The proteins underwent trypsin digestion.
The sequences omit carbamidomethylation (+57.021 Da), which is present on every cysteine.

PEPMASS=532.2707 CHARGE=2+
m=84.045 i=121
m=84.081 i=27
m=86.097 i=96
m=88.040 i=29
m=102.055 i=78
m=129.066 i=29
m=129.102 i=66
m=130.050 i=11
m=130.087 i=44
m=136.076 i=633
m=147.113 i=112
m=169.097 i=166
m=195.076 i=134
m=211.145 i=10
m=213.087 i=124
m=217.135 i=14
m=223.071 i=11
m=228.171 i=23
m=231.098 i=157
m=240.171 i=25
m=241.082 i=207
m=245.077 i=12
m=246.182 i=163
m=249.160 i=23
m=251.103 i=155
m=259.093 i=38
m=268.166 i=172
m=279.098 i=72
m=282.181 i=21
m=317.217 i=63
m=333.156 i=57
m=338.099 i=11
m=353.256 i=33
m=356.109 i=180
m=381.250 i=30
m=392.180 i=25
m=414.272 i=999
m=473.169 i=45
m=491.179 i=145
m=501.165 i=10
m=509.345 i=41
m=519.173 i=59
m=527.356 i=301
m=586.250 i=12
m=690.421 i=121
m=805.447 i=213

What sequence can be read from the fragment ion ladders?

Since the precursor at m/z 532.2707 has charge 2+, its neutral mass is 1062.527 Da.

y ladder from the C-terminus, baseline water + proton = 19.018:
y1 147.113: +128.095 = K
y2 246.182: +99.069 = V
y3 317.217: +71.035 = A
y4 414.272: +97.055 = P
y5 527.356: +113.084 = L/I
y6 690.421: +163.065 = Y
y7 805.447: +115.026 = D
Subtracting the last y ion from MH+: 258.09 = perhaps E + E

From these steps alone: [258.09 Da]DYLPAVK. Any L could be I.

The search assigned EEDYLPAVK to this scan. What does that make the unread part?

258.09: EE, 258.085 by calculation
Its calculated mass is 1062.523 Da, and the precursor gives 1062.527.

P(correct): 0.99
Ions assigned: 414.272 = y4, 136.076 = imm Y, 527.356 = y5, 805.447 = y7, 241.082 = b2-H2O, 356.109 = b3-H2O, 268.166 = internal PAV, 169.097 = internal PA, 246.182 = y2, 231.098 = a2, 251.103 = internal DY-CO, 690.421 = y6, 84.045 = imm E-H2O, 147.113 = y1, 86.097 = imm L/I, 102.055 = a1, 279.098 = internal DY, 129.102 = y1-H2O, 317.217 = y3, 519.173 = b4-H2O, 130.087 = y1-NH3, 259.093 = b2, 381.250 = internal LPAV, 88.040 = imm D, 84.081 = imm K-NH3, 392.180 = internal DYL, 228.171 = y2-H2O, 282.181 = internal LPA, 245.077 = internal ED, 211.145 = internal LP